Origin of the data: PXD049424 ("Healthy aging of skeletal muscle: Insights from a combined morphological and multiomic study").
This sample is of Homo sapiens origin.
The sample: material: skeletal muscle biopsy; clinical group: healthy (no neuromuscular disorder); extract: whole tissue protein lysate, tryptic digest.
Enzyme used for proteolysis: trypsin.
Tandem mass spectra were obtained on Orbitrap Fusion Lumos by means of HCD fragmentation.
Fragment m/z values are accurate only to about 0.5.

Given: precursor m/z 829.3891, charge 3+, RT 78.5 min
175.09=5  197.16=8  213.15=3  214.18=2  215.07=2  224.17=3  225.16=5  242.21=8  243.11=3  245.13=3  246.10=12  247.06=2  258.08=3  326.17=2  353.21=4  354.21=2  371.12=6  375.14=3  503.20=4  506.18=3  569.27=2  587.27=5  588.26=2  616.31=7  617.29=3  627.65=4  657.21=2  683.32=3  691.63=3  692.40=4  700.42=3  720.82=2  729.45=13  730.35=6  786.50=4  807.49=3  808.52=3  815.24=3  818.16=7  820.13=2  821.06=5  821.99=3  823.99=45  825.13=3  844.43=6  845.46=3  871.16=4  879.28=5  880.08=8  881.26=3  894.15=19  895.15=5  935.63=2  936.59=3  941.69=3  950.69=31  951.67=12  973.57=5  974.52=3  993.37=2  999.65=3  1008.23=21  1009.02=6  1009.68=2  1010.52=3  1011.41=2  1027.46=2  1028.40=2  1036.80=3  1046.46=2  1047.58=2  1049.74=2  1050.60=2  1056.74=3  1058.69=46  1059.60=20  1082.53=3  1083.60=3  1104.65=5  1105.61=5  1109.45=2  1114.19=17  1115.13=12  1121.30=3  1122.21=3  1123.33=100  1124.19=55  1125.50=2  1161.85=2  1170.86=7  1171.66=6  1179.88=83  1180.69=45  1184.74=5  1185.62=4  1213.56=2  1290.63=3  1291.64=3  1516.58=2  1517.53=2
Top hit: not identified
Measured neutral mass: 2485.145 Da